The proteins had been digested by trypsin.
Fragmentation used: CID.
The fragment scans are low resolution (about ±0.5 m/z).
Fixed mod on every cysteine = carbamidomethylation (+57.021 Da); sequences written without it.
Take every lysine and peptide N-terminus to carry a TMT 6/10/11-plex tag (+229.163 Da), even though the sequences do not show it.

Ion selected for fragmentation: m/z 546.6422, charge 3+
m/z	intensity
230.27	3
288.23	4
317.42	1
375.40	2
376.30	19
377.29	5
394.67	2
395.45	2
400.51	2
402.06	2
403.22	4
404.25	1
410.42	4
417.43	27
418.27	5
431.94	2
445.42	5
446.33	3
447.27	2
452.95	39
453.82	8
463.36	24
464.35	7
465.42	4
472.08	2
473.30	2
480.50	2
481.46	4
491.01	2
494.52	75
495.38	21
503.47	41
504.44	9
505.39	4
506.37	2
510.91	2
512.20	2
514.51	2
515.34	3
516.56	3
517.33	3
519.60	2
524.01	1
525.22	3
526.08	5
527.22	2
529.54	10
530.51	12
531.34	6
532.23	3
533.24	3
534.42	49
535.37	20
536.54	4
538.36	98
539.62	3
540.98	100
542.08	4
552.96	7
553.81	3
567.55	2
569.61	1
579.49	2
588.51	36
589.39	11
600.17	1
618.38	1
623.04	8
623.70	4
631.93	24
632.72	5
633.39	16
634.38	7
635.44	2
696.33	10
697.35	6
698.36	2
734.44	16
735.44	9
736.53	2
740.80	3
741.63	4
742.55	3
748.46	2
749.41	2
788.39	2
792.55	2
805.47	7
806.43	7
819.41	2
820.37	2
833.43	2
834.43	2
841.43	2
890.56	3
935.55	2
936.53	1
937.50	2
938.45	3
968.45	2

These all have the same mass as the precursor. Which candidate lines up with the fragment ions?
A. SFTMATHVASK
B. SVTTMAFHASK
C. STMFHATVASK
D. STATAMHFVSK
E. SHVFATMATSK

Final answer: C, STMFHATVASK. Count of matched b and y ions: 12 for A, 13 for B, 18 for C, 10 for D and 9 for E.

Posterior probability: 99%
Marked peaks:
mz,ion
376.30,y1
463.36,y2
534.42,y3
633.39,y4
734.44,y5
805.47,y6
403.22,y6++
696.33,b4
833.43,b5
417.43,b5++
452.95,b6++
503.47,b7++
588.51,b9++
631.93,b10++
494.52,b7-H2O++
623.04,b10-H2O++
540.98,precursor-H2O+++
377.29,y1 isotope
464.35,y2 isotope
535.37,y3 isotope
634.38,y4 isotope
735.44,y5 isotope